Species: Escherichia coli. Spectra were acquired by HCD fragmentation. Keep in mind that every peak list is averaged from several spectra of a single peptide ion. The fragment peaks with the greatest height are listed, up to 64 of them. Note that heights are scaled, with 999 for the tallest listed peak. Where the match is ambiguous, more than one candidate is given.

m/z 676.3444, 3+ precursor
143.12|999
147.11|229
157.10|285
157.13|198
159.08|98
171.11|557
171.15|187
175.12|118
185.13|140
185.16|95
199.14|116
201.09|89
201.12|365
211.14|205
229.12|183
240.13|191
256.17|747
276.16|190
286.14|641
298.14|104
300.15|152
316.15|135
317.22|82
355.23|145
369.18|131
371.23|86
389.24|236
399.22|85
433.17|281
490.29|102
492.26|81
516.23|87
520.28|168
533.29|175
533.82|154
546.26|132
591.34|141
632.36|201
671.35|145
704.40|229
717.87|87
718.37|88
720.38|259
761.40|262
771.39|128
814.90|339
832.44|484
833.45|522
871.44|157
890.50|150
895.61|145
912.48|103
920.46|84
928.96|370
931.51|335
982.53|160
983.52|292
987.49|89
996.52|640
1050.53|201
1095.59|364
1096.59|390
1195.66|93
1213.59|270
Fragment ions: 147.11 = y1 +K, 276.16 = y2 +E, 389.24 = y3 +L, 520.28 = y4 +M, 704.40 = y6 +AL, 890.50 = y8 +SV, 1050.53 = y9 +C(cam), 1213.59 = y10 +Y, 671.35 = y11²⁺ +K, 771.39 = y13²⁺ +AE, 814.90 = y14²⁺ +S, 871.44 = y15²⁺ +L, 928.96 = y16²⁺ +D, 171.11 = b2 +AV, 286.14 = b3 +D, 399.22 = b4 +L, 371.23 = y3-H2O, 143.12 = a2, 298.14 = internal DLS-H2O, 316.15 = internal DLS
Proposed sequence: AVDLSAEKYC(cam)SVALMLEK
How sure: secure, 99%
Molecular formula: C88H147N21O29S2
Theoretical neutral mass: 2026.0115 Da
Explained intensity: 37%
Protein: Protein YhfA (yhfA, P0ADX1)
Protein positions: 104-121
Protein's organism: Escherichia coli